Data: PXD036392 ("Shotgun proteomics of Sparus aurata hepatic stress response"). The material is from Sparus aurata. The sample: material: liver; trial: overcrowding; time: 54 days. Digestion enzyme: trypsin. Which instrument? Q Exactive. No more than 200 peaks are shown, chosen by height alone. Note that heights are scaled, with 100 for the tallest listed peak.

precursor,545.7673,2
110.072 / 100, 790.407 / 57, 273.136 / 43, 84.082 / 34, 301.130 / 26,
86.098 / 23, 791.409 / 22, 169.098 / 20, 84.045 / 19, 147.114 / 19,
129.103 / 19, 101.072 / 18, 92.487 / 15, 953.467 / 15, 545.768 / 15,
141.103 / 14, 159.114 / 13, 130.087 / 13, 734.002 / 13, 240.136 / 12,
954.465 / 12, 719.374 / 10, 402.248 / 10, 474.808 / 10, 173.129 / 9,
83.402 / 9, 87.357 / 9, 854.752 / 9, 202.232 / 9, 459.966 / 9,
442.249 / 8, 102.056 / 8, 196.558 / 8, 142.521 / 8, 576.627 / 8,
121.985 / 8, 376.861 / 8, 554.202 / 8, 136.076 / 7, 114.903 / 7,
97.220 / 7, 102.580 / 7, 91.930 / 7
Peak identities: y(4) at 402.248, y(7) +STE at 719.374, y(8) +A at 790.407, y(9) +Y at 953.467, b(2) +HY at 301.130, a(2) at 273.136, precursor^2+ at 545.768, immonium E-18 at 84.045, immonium E at 102.056, immonium H at 110.072, immonium Y at 136.076, y(8) 13C at 791.409, y(9) 13C at 954.465
Rank 1: HYASTEVAGR
Assignment confidence: probable
Mods: none | Molecular formula: C46H71N15O16 | Precursor mass error: -0.3 ppm | Matched intensity: 49% | Bond coverage: 4 of 9 | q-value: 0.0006 | From protein: Spectrin alpha chain, non-erythrocytic 1 (SPTAN1, A0A671Y1K4) | Organism: Sparus aurata | Precursor neutral mass: 1089.520 Da | Residues the ladder does not order: S4-E6, V7-R10